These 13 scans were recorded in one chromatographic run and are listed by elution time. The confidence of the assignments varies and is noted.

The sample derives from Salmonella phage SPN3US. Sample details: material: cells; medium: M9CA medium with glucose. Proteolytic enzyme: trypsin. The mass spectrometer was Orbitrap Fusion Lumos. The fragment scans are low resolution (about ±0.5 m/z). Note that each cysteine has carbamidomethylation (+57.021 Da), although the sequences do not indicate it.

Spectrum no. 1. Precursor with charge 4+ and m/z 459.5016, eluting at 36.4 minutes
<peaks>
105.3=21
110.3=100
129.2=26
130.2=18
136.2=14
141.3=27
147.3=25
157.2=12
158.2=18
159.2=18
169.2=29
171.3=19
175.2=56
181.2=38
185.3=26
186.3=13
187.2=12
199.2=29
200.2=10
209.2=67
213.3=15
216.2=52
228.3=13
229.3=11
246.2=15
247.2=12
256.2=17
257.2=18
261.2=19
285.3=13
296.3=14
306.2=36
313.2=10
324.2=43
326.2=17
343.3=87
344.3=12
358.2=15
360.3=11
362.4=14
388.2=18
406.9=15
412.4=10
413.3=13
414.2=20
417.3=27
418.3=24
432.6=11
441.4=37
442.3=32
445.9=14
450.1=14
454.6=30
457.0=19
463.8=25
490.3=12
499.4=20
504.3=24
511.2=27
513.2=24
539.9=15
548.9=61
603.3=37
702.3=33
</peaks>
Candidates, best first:
1. IAHQHHTTVALNPAPAR selected as M+1 (firm)
PTMs: none; Chemical formula: C80H128N28O22; Theoretical neutral mass: 1832.9758 Da; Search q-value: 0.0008; Measured neutral mass: 1833.977 Da (M+1 peak)
Assigned peaks: y_1 (175.2) | y_2 (246.2) | y_3 (343.3) | y_4 (414.2) | y_5 (511.2) | b_2 (185.3) | b_8++ (463.8) | b_10++ (548.9) | a_2 or y_1-H2O (157.2) | Imm-H (110.3)

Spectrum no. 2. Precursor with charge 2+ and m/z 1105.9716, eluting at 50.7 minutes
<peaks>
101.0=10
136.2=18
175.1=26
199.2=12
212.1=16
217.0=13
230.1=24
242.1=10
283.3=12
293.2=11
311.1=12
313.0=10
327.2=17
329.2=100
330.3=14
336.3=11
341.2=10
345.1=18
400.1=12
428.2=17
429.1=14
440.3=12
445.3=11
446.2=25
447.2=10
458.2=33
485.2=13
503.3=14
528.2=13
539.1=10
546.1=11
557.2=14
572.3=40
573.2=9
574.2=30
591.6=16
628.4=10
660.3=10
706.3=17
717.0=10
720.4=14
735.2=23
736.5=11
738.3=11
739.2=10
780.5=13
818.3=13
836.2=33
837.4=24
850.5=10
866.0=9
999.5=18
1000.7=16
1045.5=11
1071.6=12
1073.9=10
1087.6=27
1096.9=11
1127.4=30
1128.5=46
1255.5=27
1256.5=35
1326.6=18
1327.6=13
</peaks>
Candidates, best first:
1. DTQTGAYM(ox)AGAGAYTYN(deam)EPGR (good)
PTMs: oxidation on M8 and deamidation on N17; Chemical formula: C93H135N25O36S; Theoretical neutral mass: 2209.9222 Da; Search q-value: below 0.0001; Measured neutral mass: 2209.929 Da
Assigned peaks: y_1 (175.1) | y_3 (329.2) | y_4 (458.2) | y_5 (573.2) | y_7 (837.4) | y_10 (1128.5) | y_12 (1256.5) | y_13 (1327.6) | b_2 (217.0) | b_3 (345.1) | b_4 (446.2) | b_5 (503.3) | b_6 (574.2) | y_3-H2O (311.1) | b_3-H2O (327.2) | b_4-H2O (428.2) | b_5-H2O (485.2) | b_6-NH3 (557.2) | prec-H2O++ (1096.9) | Imm-Y (136.2) | b_4 13C (447.2)

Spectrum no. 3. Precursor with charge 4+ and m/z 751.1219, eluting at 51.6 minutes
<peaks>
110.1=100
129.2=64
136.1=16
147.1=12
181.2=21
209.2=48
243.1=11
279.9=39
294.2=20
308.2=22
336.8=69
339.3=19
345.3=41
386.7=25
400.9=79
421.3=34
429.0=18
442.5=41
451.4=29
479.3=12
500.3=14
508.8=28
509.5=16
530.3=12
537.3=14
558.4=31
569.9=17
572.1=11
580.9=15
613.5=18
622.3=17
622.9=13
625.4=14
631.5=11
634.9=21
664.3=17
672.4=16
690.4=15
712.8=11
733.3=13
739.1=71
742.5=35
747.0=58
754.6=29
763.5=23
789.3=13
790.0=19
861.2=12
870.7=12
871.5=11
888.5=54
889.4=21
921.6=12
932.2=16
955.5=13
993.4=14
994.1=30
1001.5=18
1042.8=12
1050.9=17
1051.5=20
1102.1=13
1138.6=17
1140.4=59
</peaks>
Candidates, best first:
1. HAVIHNQTN(deam)GSTYTPLQHIHSGQGQFK (good)
PTMs: deamidation on N9; Chemical formula: C131H197N41O41; Theoretical neutral mass: 3000.4591 Da; Measured neutral mass: 3000.458 Da
Assigned peaks: y_1 (147.1) | y_2 (294.2) | y_4 (479.3) | y_6 (664.3) | y_8 (888.5) | y_9 (1001.5) | y_10 (1138.6) | y_10++ (569.9) | y_12++ (690.4) | y_13++ (739.1) | y_14++ (789.3) | y_16++ (921.6) | b_2 (209.2) | b_3 (308.2) | b_4 (421.3) | b_5 (558.4) | b_5++ (279.9) | b_6 (672.4) | b_6++ (336.8) | b_7++ (400.9) | b_8++ (451.4) | b_9++ (508.8) | b_10++ (537.3) | b_11++ (580.9) | b_12++ (631.5) | b_13++ (712.8) | b_14++ (763.5) | y_1-H2O (129.2) | b_14-H2O++ (754.6) | a_2 (181.2) | a_5 (530.3) | prec-H2O++++ (747.0) | Imm-H (110.1) | Imm-Y (136.1) | y_8 13C (889.4)

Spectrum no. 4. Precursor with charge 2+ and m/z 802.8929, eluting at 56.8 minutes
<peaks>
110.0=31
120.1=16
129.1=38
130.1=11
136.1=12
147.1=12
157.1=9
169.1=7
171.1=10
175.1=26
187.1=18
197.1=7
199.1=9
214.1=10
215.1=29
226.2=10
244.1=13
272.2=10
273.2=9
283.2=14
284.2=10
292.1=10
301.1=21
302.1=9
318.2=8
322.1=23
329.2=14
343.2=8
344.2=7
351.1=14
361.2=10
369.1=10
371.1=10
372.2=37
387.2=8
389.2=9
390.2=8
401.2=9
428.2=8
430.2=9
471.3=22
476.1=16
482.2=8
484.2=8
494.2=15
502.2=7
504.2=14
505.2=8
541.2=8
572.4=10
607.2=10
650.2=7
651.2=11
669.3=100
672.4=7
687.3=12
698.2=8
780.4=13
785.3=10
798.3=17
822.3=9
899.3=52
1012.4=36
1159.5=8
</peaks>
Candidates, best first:
1. VDSSGFLTEPTVAD(-h2o)GK (fair)
Measured neutral mass: 1603.771 Da
Assigned peaks: y_1 (147.1) | y_3 (301.1) | y_4 (372.2) | y_5 (471.3) | y_6 (572.4) | y_7 (669.3) | y_8 (798.3) | y_9 (899.3) | y_10 (1012.4) | y_11 (1159.5) | b_2 (215.1) | b_3 (302.1) | b_4 (389.2) | y_1-H2O (129.1) | b_2-H2O (197.1) | b_4-H2O (371.1) | b_5-H2O (428.2) | a_4 (361.2) | a_2 or y_2-NH3 (187.1) | Imm-F (120.1)

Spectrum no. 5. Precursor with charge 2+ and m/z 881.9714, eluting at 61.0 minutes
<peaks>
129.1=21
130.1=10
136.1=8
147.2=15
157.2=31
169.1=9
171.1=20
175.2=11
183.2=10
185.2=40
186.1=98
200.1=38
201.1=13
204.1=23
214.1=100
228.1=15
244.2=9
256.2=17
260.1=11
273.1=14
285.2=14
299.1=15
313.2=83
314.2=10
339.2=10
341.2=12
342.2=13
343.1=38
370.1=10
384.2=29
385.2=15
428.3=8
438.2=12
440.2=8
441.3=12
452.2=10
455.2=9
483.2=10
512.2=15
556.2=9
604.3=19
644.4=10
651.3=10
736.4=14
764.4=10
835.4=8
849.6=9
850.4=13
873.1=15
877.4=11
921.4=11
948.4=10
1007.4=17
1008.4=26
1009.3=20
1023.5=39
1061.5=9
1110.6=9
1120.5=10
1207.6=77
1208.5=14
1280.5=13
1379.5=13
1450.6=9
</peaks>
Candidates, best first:
1. NVVAGDPSPD(-h2o)GQGTLLIK (fair)
2. NVVAGDPSPDGQGT(-h2o)LLIK (speculative)
Localization is not certain.
Measured neutral mass: 1761.928 Da
Assigned peaks, assuming the first: y_1 (147.2) | y_2 (260.1) | y_6 (644.4) | y_10 (1023.5) | y_10++ (512.2) | y_11 (1110.6) | y_12 (1207.6) | y_12++ (604.3) | b_2 (214.1) | b_3 (313.2) | b_4 (384.2) | b_5 (441.3) | b_6 (556.2) | y_1-H2O (129.1) | a_2 (186.1) | a_3 (285.2) | prec-H2O++ (873.1) | y_12 13C (1208.5)

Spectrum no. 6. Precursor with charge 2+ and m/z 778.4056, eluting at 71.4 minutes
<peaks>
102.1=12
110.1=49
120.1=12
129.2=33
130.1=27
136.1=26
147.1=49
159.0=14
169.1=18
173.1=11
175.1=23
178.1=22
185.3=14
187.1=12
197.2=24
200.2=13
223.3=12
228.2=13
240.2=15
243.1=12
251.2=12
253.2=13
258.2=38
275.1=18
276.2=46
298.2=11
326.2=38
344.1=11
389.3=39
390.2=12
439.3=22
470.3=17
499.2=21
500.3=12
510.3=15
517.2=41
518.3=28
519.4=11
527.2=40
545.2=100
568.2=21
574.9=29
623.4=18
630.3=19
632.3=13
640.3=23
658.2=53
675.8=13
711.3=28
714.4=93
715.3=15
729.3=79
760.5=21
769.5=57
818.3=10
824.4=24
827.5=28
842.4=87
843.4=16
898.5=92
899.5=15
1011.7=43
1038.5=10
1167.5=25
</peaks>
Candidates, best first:
1. (ac)-YSDHIALPVEIEK (good)
PTMs: acetylation on the N-terminus; Chemical formula: C71H110N16O23; Theoretical neutral mass: 1554.7930 Da; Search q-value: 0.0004; Measured neutral mass: 1554.797 Da
Assigned peaks: y_1 (147.1) | y_2 (276.2) | y_3 (389.3) | y_4 (518.3) | y_6 (714.4) | y_7 (827.5) | y_8 (898.5) | y_9 (1011.7) | y_10++ (574.9) | y_11++ (632.3) | y_12++ (675.8) | b_4 (545.2) | b_5 (658.2) | b_6 (729.3) | b_7 (842.4) | b_9 (1038.5) | b_10 (1167.5) | y_1-H2O (129.2) | y_2-H2O (258.2) | b_2-H2O (275.1) | b_4-H2O (527.2) | b_5-H2O (640.3) | b_6-H2O (711.3) | b_7-H2O (824.4) | a_1 (178.1) | a_4 (517.2) | a_5 (630.3) | prec-H2O++ (769.5) | Imm-H (110.1) | Imm-Y (136.1) | y_4 13C (519.4) | y_6 13C (715.3) | b_7 13C (843.4) | y_8 13C (899.5)

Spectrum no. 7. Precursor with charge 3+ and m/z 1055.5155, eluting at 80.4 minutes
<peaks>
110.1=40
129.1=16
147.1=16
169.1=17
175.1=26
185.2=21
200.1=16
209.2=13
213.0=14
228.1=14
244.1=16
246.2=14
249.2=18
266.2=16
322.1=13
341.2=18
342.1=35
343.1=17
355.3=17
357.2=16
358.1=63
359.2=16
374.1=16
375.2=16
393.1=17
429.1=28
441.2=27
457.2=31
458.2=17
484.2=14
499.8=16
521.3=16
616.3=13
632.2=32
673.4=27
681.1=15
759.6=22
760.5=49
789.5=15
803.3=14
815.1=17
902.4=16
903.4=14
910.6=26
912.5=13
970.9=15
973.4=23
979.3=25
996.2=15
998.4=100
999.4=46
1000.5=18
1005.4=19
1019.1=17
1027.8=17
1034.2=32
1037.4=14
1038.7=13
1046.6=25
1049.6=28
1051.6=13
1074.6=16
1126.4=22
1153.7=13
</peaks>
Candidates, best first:
1. QVMVYTHDSIGLGEDGPTHQ(deam)PVEQVASLR (speculative)
2. QVMVYTHDSIGLGEDGPTHQPVEQ(deam)VASLR (speculative)
Localization is not certain.
Measured neutral mass: 3163.525 Da
Assigned peaks, assuming the first: y_1 (175.1) | y_6 (673.4) | y_9 (998.4) | y_9++ (499.8) | y_14++ (760.5) | y_19++ (996.2) | y_22++ (1153.7) | b_2 (228.1) | b_11++ (616.3) | y_3-H2O (357.2) | y_3-NH3 (358.1) | y_4-NH3 (429.1) | b_3-H2O (341.2) | b_3-NH3 (342.1) | b_4-NH3 (441.2) | a_2 (200.1) | prec-H2O+++ (1049.6) | Imm-H (110.1) | y_9 13C (999.4)

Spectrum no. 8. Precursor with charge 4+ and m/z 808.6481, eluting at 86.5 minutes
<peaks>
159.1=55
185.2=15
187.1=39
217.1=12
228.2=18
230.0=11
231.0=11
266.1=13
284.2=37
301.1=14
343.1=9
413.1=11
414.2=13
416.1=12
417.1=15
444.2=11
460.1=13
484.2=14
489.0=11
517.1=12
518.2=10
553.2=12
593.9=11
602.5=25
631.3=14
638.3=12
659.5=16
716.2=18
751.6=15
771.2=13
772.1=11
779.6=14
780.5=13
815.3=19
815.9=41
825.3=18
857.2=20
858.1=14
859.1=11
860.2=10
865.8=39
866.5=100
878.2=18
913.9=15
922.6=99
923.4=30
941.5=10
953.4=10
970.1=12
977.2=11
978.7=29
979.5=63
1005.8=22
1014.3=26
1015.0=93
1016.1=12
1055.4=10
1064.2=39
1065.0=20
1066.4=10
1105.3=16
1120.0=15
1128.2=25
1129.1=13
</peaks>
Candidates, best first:
1. DANDTGSTDVQVALLTAQIN(deam)HLQGHFAEHK (speculative)
2. DAN(deam)DTGSTDVQVALLTAQINHLQGHFAEHK (speculative)
3. DANDTGSTDVQVALLTAQ(deam)INHLQGHFAEHK (speculative)
Localization is not certain.
Measured neutral mass: 3230.563 Da
Assigned peaks, assuming the first: y_2 (284.2) | y_3 (413.1) | y_4 (484.2) | y_5 (631.3) | y_7 (825.3) | y_8 (953.4) | y_9 (1066.4) | y_14++ (815.9) | y_15++ (866.5) | y_16++ (922.6) | y_17++ (979.5) | y_19++ (1064.2) | b_2 (187.1) | b_3 (301.1) | b_4 (416.1) | b_5 (517.1) | y_2-H2O (266.1) | a_2 (159.1) | y_10++ or b_12++ (602.5) | y_18++ or b_20++ (1015.0)

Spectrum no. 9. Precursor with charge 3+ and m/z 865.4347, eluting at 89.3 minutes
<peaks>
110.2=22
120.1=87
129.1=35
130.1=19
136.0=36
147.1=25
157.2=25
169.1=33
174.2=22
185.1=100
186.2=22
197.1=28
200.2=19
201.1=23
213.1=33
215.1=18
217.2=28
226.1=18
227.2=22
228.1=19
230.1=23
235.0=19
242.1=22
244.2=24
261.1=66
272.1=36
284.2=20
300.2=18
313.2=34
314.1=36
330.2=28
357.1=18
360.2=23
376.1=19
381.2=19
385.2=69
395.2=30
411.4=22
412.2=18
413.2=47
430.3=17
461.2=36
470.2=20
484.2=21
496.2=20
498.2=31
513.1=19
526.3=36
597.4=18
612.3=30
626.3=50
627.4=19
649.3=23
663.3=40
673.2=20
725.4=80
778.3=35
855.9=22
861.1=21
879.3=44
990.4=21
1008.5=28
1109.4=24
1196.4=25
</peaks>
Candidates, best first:
1. IAEALQVPVSELFSTETDSDTVNK selected as M+1 (firm)
PTMs: none; Chemical formula: C112H181N27O43; Theoretical neutral mass: 2592.2807 Da; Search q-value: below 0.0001; Measured neutral mass: 2593.282 Da (M+1 peak)
Assigned peaks: y_1 (147.1) | y_2 (261.1) | y_3 (360.2) | y_4 (461.2) | y_6 (663.3) | y_7 (778.3) | y_8 (879.3) | y_10 (1109.4) | y_11 (1196.4) | b_2 (185.1) | b_3 (314.1) | b_4 (385.2) | b_5 (498.2) | b_6 (626.3) | b_7 (725.4) | y_1-H2O (129.1) | y_9-H2O (990.4) | a_2 (157.2) | a_4 (357.1) | a_5 (470.2) | b_10 or y_9 (1008.5) | Imm-F (120.1) | b_6 13C (627.4)

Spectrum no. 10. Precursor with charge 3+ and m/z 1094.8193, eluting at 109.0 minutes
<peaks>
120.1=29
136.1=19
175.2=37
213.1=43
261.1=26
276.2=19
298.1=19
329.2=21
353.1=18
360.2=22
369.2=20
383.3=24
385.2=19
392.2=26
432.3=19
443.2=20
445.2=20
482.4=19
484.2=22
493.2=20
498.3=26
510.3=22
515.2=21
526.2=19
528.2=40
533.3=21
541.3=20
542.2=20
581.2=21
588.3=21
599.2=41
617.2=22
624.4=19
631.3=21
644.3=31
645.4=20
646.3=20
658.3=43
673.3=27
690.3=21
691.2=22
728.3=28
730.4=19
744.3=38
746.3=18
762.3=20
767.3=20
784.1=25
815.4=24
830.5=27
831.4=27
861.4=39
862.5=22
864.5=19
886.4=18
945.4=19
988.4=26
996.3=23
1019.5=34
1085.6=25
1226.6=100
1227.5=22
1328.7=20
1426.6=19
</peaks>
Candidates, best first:
1. EADM(ox)TAAEIEVN(deam)GSLTVKDEAFTDGEETVHG (tentative)
Measured neutral mass: 3281.436 Da
Assigned peaks: y_2 (213.1) | y_7 (728.3) | b_3-H2O (298.1) | b_4-H2O (445.2) | b_6-H2O (617.2) | b_27-H2O++ (1426.6) | Imm-F (120.1)

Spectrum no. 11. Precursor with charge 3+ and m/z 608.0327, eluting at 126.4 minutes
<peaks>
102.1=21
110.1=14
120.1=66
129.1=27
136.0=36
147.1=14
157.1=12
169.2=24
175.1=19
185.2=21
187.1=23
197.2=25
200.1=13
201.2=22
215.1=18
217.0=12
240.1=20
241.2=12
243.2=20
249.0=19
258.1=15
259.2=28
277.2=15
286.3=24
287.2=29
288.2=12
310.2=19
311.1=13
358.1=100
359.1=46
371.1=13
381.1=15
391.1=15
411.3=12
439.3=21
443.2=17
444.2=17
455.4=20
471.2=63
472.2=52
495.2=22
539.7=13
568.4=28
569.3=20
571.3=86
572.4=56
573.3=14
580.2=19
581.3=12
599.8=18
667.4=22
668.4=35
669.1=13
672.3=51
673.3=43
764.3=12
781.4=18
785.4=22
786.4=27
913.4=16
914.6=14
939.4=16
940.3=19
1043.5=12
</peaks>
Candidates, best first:
1. (+26)-IFALPVIEQLTPVLSR (good)
PTMs: an acetaldehyde adduct on the N-terminus; Theoretical neutral mass: 1821.0764 Da; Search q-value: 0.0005; Measured neutral mass: 1821.076 Da
Assigned peaks: y_1 (175.1) | y_5 (571.3) | y_5++ (286.3) | y_6 (672.3) | y_7 (785.4) | b_2 (287.2) | b_3 (358.1) | b_4 (471.2) | b_5 (568.4) | b_6 (667.4) | b_8++ (455.4) | b_14++ (781.4) | a_2 (259.2) | Imm-F (120.1)

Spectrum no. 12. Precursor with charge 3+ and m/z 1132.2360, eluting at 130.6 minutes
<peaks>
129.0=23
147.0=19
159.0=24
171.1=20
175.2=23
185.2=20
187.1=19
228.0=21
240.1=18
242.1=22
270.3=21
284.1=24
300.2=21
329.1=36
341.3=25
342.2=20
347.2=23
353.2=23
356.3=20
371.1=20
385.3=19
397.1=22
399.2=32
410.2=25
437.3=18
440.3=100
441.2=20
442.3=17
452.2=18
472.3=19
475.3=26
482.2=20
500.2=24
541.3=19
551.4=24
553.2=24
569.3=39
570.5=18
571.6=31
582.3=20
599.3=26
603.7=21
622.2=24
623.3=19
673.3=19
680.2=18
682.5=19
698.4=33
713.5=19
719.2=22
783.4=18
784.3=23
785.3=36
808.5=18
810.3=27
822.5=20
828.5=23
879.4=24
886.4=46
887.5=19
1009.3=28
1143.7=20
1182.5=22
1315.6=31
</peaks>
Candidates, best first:
1. AVVEGLEGTLNVPVSDTVNWTNNVTYM(ox)LQSK (good)
PTMs: oxidation on M27; Chemical formula: C148H236N38O51S; Theoretical neutral mass: 3393.6762 Da; Measured neutral mass: 3393.686 Da
Assigned peaks: y_1 (147.0) | y_4 (475.3) | y_5 (622.2) | y_6 (785.3) | y_7 (886.4) | b_2 (171.1) | b_4 (399.2) | b_6 (569.3) | b_7 (698.4) | b_12 (1182.5) | y_1-H2O (129.0) | b_7-H2O (680.2) | a_3 (242.1) | a_4 (371.1) | a_6 (541.3) | Imm-W (159.0) | y_7 13C (887.5)

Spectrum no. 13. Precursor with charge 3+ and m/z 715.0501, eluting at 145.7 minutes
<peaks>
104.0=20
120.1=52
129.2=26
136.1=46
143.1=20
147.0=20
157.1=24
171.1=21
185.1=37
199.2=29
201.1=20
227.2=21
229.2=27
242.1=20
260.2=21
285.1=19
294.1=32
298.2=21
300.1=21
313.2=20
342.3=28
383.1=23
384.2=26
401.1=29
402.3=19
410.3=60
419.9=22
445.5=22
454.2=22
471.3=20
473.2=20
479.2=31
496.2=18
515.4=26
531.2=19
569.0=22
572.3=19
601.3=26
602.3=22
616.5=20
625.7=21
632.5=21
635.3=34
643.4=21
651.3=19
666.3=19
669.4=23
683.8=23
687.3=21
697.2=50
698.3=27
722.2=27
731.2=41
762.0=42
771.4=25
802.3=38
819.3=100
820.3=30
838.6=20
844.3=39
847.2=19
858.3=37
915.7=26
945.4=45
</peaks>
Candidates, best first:
1. (+26)-LM(ox)EEEGILAGISSGAAVAAALK (good)
PTMs: an acetaldehyde adduct on the N-terminus and oxidation on M2; Theoretical neutral mass: 2142.1242 Da; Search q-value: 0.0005; Measured neutral mass: 2142.128 Da
Assigned peaks: y_1 (147.0) | y_2 (260.2) | y_6 (572.3) | y_7 (643.4) | y_9 (771.4) | y_10 (858.3) | y_11 (945.4) | b_6 (731.2) | b_7 (844.3) | y_2-H2O (242.1) | y_3-H2O (313.2) | y_4-H2O (384.2) | y_5 or y_11++ (473.2)